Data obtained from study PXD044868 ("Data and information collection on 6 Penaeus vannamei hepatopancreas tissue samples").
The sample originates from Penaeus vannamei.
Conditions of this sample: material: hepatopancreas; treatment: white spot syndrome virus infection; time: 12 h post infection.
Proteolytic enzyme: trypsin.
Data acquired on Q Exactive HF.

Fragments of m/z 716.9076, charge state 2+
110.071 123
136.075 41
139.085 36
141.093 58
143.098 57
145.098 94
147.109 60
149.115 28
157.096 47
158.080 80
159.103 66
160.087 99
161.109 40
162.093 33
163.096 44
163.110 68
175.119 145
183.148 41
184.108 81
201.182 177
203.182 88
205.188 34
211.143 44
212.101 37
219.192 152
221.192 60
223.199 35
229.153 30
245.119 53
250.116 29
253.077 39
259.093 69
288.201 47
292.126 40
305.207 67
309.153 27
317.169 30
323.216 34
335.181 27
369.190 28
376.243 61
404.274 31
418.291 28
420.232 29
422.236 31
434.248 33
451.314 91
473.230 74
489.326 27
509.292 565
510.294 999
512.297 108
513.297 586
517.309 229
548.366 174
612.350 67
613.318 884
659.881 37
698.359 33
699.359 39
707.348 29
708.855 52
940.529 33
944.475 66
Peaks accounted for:
immonium Y 136.075
a2 184.108
b2 212.101
b3-17 292.126
b3 309.153
b4 422.236
y1 451.314
y2 548.366
y10^2+ 659.881
y6 940.529
Proposed peptide: NPPLAGAYTPK(itraq8)
Certainty: leaning
Next best: n/a
Measured neutral mass: 1431.801 Da